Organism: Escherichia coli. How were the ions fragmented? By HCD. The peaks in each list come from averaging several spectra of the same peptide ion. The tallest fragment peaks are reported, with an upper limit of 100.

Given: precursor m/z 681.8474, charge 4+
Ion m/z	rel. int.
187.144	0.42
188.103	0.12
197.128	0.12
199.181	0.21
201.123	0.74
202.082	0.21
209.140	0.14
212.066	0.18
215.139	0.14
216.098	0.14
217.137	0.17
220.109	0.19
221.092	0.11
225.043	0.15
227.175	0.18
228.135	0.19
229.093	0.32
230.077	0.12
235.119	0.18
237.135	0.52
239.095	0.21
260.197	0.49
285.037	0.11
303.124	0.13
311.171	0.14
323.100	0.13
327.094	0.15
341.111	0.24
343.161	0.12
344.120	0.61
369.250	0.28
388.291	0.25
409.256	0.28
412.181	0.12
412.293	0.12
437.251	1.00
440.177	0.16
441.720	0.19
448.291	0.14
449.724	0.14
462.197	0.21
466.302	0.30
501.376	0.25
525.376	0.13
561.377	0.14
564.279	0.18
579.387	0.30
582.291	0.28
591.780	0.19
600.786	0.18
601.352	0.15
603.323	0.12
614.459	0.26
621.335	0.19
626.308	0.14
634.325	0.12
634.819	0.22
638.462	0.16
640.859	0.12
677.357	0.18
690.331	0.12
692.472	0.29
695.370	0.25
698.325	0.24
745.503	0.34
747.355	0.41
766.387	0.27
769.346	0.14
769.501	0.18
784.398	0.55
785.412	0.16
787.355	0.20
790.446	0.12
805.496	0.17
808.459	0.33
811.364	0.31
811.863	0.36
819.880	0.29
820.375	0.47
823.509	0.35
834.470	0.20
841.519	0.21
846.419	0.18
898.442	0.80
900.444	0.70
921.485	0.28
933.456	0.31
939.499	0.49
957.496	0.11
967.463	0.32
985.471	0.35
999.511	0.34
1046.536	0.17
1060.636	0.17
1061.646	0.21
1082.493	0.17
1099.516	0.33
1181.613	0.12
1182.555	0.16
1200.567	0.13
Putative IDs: none found